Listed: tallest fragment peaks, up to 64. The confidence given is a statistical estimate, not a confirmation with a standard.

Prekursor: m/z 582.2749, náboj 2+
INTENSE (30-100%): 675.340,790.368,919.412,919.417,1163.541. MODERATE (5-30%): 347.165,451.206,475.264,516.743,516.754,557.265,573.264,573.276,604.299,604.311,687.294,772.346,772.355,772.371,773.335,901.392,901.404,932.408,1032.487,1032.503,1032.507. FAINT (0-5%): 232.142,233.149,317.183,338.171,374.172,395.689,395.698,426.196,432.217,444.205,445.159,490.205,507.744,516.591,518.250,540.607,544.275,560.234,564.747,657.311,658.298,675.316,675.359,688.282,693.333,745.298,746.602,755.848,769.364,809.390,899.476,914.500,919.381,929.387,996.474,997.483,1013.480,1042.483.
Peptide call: MIEDAEKDGR
Conf.: secure, 99%
Elemental formula: C46H78N14O19S
Share of listed intensity explained: 64%
Bond coverage: 8 of 9
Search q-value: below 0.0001
Protein match: Pyridoxal-phosphate dependent enzyme (D1631_07835, A0A3M7TI18)
Precursor neutral mass: 1162.535 Da
Order not shown by the fragments: G9-R10
Fragment annotation:
y2: 232.142
y6^2: 338.171
y3: 347.165
b3: 374.172
y7^2: 395.689
int EDAE: 445.159
y8-H2O^2: 451.206
y4: 475.264
y9-H2O^2: 507.744
y9^2: 516.754
b5: 560.234
precursor-H2O^2: 573.264
y5: 604.299
y6: 675.340
y7-H2O: 772.355
y7-NH3: 773.335
y7: 790.368
y8-H2O: 901.404
y8: 919.412
b8: 932.408
y9: 1032.503
precursor: 1163.541

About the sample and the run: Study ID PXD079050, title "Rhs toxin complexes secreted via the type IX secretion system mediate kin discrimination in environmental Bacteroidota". Sampled organism(s): Chryseobacterium nematophagum. Proteolytic enzyme: trypsin. Mass spectrometer: timsTOF HT.